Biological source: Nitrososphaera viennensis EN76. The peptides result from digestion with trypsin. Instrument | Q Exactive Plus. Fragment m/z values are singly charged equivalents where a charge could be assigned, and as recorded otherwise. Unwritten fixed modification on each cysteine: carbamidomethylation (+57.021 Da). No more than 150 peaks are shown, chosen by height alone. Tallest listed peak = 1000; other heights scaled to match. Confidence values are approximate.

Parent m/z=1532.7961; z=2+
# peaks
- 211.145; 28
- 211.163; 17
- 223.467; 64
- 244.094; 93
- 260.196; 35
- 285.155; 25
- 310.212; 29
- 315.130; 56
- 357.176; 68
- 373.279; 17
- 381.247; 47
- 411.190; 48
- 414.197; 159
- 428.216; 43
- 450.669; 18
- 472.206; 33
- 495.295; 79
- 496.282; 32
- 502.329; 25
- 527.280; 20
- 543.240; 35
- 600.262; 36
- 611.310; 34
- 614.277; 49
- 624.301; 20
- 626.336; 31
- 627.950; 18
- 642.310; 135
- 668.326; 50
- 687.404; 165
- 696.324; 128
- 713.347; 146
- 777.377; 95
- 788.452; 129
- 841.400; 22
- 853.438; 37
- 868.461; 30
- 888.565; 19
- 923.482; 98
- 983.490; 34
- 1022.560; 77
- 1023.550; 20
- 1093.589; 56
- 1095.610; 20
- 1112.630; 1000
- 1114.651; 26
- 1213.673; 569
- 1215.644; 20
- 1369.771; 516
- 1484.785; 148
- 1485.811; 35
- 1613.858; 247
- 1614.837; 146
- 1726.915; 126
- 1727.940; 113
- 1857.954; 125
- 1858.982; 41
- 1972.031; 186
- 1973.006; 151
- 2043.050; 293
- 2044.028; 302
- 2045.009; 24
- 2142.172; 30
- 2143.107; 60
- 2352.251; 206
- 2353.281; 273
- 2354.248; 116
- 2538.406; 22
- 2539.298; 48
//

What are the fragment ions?
260.20	y2+ +LK
373.28	y3+ +L
502.33	y4+ +E
687.40	y6+ +GQ
788.45	y7+ +T
1112.63	y10+ +PNL
1213.67	y11+ +T
1369.77	y13+ +GV
1484.79	y14+ +D
1613.86	y15+ +E
1726.92	y16+ +I
1857.95	y17+ +M
1972.03	y18+ +N
2043.05	y19+ +A
2352.25	y22+ +PLV
285.16	b3+ +VAN
414.20	b4+ +E
527.28	b5+ +I
642.31	b6+ +D
713.35	b7+ +A
923.48	b9+ +PL
1022.56	b10+ +V
1093.59	b11+ +A
1095.61	y10-NH3+
624.30	b6-H2O+
696.32	b7-NH3+
211.15	internal PL
244.09	internal NE
310.21	internal PLV
315.13	internal ANE
357.18	internal NEI
381.25	internal APLV
428.22	internal ANEI
472.21	internal NEID
495.30	internal PLVAN
611.31	internal PNLTGQ
626.34	internal PLVANM

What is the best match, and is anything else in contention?
VANEIDAPLVANMIEDGVTPNLTGQELLK
P(correct): 99%

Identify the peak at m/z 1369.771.
For m/z 1369.771, the assignment is y13+: the last 13 residues (GVTPNLTGQELLK), charge 1+.